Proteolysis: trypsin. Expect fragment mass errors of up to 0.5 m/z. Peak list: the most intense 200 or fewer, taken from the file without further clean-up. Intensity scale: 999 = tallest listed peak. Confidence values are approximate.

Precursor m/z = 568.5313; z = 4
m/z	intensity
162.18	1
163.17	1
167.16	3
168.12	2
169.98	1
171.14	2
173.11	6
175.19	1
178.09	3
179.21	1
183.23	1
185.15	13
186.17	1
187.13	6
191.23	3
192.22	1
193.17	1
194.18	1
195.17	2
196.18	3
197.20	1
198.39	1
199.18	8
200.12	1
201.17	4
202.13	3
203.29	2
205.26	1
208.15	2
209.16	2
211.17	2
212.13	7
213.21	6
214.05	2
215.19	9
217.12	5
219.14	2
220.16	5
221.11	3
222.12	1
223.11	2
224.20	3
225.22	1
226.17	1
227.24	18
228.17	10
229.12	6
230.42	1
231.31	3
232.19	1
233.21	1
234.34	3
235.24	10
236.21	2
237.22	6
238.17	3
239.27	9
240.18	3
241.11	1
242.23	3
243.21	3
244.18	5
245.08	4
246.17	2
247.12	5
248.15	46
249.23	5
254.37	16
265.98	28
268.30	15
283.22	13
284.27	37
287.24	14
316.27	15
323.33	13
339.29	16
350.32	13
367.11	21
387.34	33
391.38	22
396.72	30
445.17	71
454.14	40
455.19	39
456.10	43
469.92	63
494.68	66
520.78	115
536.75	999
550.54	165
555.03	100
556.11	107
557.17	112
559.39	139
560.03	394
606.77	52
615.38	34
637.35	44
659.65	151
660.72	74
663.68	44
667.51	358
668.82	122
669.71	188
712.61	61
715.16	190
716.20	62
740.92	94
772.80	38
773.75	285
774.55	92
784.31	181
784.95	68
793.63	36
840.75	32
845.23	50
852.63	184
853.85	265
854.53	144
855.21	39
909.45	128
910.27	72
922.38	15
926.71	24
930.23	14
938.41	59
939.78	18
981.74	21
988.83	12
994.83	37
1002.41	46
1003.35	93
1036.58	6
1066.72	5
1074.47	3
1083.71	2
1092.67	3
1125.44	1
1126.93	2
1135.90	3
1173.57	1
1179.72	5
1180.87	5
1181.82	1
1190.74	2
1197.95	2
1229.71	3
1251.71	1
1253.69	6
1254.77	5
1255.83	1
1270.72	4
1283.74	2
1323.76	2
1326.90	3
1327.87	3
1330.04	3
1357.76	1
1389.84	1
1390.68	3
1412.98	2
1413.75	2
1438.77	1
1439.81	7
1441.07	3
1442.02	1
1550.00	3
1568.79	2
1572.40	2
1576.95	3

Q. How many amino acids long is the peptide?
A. Peptide length = 18 residues.

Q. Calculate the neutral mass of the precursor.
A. The expression (m/z − 1.00728) × 4 evaluates to 2270.096 Da.

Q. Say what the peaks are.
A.
ion	m/z
y3 +WLK[Label:13C(6)15N(2)]	454.14
y5 +EE	712.61
y10++	667.51
y11++ +F	740.92
y13++ +PE	853.85
y15++ +YK[Label:13C(6)15N(2)]	1003.35
y15+++	669.71
y16+++ +H	715.16
b3 +GAH	265.98
b8	938.41
b8++	469.92
b13+++	520.78
b15++ +EE	909.45
b15+++	606.77
b16++ +W	1002.41
b16+++	668.82
b3-H2O	248.15

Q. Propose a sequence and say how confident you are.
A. GAHYK[Label:13C(6)15N(2)]PEFPER[Label:13C(6)15N(4)]NDEEWLK[Label:13C(6)15N(2)]
Confidence: 99%
Alternative assignments: none